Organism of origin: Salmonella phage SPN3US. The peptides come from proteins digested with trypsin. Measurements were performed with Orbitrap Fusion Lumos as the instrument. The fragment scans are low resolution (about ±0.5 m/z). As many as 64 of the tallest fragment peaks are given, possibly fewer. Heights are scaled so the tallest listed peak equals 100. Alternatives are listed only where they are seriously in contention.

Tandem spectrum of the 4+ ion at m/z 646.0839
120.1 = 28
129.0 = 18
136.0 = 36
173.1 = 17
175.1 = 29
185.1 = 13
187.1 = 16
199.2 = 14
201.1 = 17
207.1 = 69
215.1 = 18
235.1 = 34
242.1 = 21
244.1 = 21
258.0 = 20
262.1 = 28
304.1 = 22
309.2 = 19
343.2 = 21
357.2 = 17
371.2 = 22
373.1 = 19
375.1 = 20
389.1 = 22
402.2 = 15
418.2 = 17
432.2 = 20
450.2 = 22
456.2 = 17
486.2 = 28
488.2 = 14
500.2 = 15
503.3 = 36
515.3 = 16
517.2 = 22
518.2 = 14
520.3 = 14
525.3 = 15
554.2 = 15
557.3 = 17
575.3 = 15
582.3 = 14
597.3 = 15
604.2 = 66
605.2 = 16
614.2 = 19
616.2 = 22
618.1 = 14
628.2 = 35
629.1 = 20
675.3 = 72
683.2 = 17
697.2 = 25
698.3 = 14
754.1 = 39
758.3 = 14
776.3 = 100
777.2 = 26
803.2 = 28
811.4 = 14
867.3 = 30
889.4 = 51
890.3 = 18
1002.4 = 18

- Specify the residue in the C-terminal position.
  Arginine, written R.

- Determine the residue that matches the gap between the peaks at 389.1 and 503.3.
  The gap comes to 114.2. The residue that fits is asparagine (N), residue mass 114.0.

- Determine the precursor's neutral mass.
  2580.306 Da, where the mass equals 4 times (m/z − 1.00728).

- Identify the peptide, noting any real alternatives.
  AYFDGEAIQELQDVLITATNTLR - 99%

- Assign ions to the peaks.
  [(175.1, "y1"), (389.1, "y3"), (503.3, "y4"), (604.2, "y5"), (675.3, "y6"), (776.3, "y7"), (889.4, "y8"), (1002.4, "y9"), (235.1, "b2"), (554.2, "b5"), (683.2, "b6"), (754.1, "b7"), (867.3, "b8"), (371.2, "y3-H2O"), (486.2, "y4-NH3"), (207.1, "a2"), (136.0, "immonium Y"), (605.2, "y5+i"), (777.2, "y7+i"), (890.3, "y8+i")]

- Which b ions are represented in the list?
  b2, b5, b6, b7 and b8.

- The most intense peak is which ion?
  The annotation at m/z 776.3 is y7, which stands for the last 7 residues (TATNTLR), charge 1+.

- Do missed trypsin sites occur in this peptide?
  Zero missed sites.

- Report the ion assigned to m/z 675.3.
  m/z 675.3 corresponds to y6, i.e. the last 6 residues (ATNTLR), charge 1+.